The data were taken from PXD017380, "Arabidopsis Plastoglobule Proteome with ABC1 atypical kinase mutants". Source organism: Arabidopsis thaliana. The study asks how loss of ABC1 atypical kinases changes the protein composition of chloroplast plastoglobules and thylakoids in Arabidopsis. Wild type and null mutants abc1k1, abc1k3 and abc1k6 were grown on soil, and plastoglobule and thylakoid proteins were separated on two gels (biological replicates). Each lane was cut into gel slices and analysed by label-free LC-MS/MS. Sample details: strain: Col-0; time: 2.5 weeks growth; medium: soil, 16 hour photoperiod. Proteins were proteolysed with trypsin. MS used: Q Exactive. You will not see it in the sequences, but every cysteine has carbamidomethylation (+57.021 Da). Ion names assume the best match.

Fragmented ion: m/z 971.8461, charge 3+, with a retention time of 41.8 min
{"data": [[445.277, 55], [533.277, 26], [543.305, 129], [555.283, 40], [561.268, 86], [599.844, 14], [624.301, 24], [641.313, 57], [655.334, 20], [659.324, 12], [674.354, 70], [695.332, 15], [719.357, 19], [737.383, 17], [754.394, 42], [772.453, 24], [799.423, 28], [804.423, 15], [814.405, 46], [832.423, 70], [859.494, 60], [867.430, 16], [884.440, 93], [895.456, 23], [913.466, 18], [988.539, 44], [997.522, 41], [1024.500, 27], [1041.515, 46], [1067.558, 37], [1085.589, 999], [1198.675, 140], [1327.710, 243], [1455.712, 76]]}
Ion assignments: 445.28 y4, 772.45 y7 +VEV, 859.49 y8 +S, 988.54 y9 +E, 1085.59 y10 +P, 543.31 y10^2, 1198.68 y11 +I, 599.84 y11^2, 1327.71 y12 +E, 561.27 b5, 674.35 b6 +I, 832.42 b8 +GT, 814.41 b8-H2O, 1455.71 b14-H2O, 533.28 a5, 804.42 a8, 555.28 internal PQLTD, 641.31 internal PESVEV
Candidate: FEQGVIGTPQLTDSIEIPESVEVLGQK, probable, 90%
Calculated mass: 2912.5019 Da | Intensity explained: 82% | Bonds covered: 10 of 26